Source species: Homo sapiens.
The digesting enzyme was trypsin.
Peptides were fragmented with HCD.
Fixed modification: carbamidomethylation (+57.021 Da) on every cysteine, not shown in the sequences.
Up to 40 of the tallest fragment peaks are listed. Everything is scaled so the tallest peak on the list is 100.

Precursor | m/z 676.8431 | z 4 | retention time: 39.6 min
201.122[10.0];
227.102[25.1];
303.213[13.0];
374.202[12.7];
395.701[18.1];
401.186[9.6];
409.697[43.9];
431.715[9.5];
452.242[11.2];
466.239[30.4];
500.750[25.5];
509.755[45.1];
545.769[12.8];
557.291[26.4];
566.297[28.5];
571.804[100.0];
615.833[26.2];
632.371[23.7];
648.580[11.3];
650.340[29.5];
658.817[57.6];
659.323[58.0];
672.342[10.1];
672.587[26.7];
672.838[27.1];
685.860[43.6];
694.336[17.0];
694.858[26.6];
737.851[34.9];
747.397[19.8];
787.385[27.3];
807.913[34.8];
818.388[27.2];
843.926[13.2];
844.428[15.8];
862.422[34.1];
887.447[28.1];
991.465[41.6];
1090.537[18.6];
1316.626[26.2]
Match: NPDRPTHLSLVSAPEVEDDSLERK (confident, 99%)
PTMs: none | Error: -1.1 ppm | Protein match: ATP-dependent RNA helicase DHX8 (DHX8, Q14562) | Taxon: Homo sapiens
Peaks accounted for: 303.213 -> y2; 632.371 -> y5; 747.397 -> y6; 374.202 -> y6²⁺; 862.422 -> y7; 431.715 -> y7²⁺; 991.465 -> y8; 1090.537 -> y9; 545.769 -> y9²⁺; 1316.626 -> y11; 658.817 -> y11²⁺; 694.336 -> y12²⁺; 737.851 -> y13²⁺; 787.385 -> y14²⁺; 843.926 -> y15²⁺; 887.447 -> y16²⁺; 818.388 -> b7; 409.697 -> b7²⁺; 466.239 -> b8²⁺; 509.755 -> b9²⁺; 566.297 -> b10²⁺; 615.833 -> b11²⁺; 694.858 -> b13²⁺; 807.913 -> b15²⁺; 401.186 -> b7-NH3²⁺; 500.750 -> b9-H2O²⁺; 557.291 -> b10-H2O²⁺; 650.340 -> b12-H2O²⁺; 685.860 -> b13-H2O²⁺; 672.342 -> prec-H2O⁴⁺; 672.587 -> prec-NH3⁴⁺; 201.122 -> internal LS; 227.102 -> internal PE; 659.323 -> y11²⁺ 13C; 672.838 -> prec-NH3⁴⁺ 13C; 844.428 -> y15²⁺ 13C